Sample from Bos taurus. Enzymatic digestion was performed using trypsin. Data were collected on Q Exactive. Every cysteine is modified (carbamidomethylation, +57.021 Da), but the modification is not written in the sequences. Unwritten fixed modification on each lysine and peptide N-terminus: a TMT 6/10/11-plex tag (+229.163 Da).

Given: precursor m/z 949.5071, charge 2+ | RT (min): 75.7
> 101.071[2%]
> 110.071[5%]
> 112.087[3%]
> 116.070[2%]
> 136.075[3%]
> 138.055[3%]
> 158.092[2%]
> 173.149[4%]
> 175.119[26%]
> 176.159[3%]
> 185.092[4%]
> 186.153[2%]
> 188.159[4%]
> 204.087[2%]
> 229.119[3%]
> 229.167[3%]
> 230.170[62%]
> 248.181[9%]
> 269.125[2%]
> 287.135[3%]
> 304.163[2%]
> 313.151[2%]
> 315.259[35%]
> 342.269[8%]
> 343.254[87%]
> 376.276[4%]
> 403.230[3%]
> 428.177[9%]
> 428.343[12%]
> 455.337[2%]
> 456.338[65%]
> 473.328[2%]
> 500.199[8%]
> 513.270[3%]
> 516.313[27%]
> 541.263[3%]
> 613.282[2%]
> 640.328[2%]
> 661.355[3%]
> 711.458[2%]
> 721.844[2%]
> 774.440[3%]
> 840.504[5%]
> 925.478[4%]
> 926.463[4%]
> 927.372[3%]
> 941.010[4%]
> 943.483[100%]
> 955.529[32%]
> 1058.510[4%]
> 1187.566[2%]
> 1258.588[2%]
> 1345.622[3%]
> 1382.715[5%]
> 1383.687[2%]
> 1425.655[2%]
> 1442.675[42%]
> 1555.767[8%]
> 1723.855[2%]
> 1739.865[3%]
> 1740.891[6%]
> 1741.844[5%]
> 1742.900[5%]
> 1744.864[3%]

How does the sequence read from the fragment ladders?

The precursor has m/z 949.5071 and charge 2+, which gives a neutral mass of 1897.000 Da.

Stepping through the y ions from the C-terminus, beginning from water plus a proton (19.018):
y1 175.119: +156.101 = R
y2 304.163: +129.044 = E
y3 403.230: +99.067 = V
y4 516.313: +113.083 = L/I
y(n) 943.483: +427.170 = an open gap
y(n) 1058.510: +115.027 = D
y(n) 1258.588: +200.078 = a mass that would fit A + E
y(n) 1345.622: +87.034 = S
y(n) 1442.675: +97.053 = P
y(n) 1555.767: +113.092 = L/I
What remains between the final y ion and the whole peptide (MH+)? 342.24 = L/I with the terminal +229.16

Reading the b ions from the N-terminus, with a proton (1.007) as the start:
b1 343.254: +342.247 = L/I with the terminal +229.16
b2 456.338: +113.084 = L/I
b(n) 711.458: +255.120 = an open gap
b(n) 840.504: +129.046 = E
b(n) 955.529: +115.025 = D

Joining the ladders at b 711.458 and y 1258.588: 71.03 = A

Partial sequence: LLPSAED[gap 427.170]LVER. I and L are not distinguished.

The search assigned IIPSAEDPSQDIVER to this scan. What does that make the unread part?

427.170: PSQD, 427.170 by calculation
Its calculated mass is 1897.000 Da, and the precursor gives 1897.000.

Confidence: secure
Peak identities: {"y8": 943.483, "b1": 343.254, "b2": 456.338, "tag ion": 230.170, "y13": 1442.675, "a1": 315.259, "b7": 955.529, "y4": 516.313, "y1": 175.119, "a2": 428.343, "internal-DPSQ": 428.177, "internal-PSAED": 500.199, "y14": 1555.767, "b6": 840.504, "internal-PS": 185.092, "y9": 1058.510, "y8-18": 925.478, "y8-17": 926.463, "internal-PSQDI": 541.263, "y12": 1345.622, "y3": 403.230, "imm R-17": 112.087, "y2-17": 287.135, "internal-DI": 229.119, "y2": 304.163, "y11": 1258.588, "y13-17": 1425.655, "y13^2+": 721.844, "b5": 711.458, "internal-PSQ": 313.151, "imm Q": 101.071, "internal-PSQDIV": 640.328, "y1-17": 158.092}